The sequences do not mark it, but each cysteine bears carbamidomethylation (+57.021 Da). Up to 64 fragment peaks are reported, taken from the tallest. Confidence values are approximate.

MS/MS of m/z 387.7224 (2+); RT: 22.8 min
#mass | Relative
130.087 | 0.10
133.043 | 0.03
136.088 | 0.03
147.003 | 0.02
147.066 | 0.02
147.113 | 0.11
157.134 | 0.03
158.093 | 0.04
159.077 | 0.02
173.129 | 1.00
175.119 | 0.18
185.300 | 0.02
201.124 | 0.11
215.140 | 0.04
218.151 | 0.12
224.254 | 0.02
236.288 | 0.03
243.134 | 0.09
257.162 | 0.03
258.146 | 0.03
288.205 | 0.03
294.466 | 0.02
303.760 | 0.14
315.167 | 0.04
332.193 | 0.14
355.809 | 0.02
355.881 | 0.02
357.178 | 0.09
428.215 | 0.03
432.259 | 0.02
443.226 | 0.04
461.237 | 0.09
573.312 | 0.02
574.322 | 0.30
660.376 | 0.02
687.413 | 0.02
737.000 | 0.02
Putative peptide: SIIENAK
Reliability: 99%
Precursor mass error: +2.5 ppm
Share of listed intensity explained: 73%
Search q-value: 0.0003
Fragment annotation: 147.113 -> y1+ | 218.151 -> y2+ | 332.193 -> y3+ | 461.237 -> y4+ | 574.322 -> y5+ | 201.124 -> b2+ | 130.087 -> y1-NH3+ | 315.167 -> y3-NH3+ | 443.226 -> y4-H2O+ | 173.129 -> a2+ | 215.140 -> internal IE-CO | 243.134 -> internal IE | 357.178 -> internal IEN | 428.215 -> internal IENA

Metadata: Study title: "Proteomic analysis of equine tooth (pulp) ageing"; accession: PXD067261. The sample was taken from Equus caballus. Conditions of this sample: material: dental pulp of cheek tooth; extract: guanidine hydrochloride extract. The peptides come from proteins digested with trypsin. The instrument used was Q Exactive HF.